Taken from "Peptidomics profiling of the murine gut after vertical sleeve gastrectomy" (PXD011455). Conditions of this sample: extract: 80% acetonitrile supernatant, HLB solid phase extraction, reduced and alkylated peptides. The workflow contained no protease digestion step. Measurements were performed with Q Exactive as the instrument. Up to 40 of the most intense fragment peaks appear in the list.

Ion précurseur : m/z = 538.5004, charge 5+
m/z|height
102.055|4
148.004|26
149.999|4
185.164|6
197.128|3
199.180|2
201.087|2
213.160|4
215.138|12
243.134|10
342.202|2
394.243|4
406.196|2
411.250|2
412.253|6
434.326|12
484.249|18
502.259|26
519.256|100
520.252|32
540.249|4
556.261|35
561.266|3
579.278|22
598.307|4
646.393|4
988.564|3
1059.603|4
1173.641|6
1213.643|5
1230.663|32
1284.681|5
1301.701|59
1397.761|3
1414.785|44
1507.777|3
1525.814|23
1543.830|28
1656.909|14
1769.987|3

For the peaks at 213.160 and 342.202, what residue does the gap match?
The difference is 129.042, which corresponds to glutamate (E), residue mass 129.043.

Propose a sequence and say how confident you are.
VLEYLTAEILELAGNAARDNKKTR
Estimated confidence: 99%

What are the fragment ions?
- 1301.701: y12
- 1414.785: y13
- 1230.663: y11
- 1543.830: y14
- 1525.814: y14-H2O
- 1656.909: y15
- 215.138: int LT
- 243.134: int LE
- 185.164: a2
- 1173.641: y10
- 1284.681: y12-NH3
- 1213.643: y11-NH3
- 1059.603: y9
- 102.055: immonium E
- 646.393: y5
- 213.160: b2
- 197.128: int LT-H2O
- 1397.761: y13-NH3
- 988.564: y8
- 1769.987: y16
- 406.196: int LEY
- 201.087: int AE
- 342.202: b3

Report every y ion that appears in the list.
y5, y8, y9, y10, y11, y12, y13, y14, y15 and y16.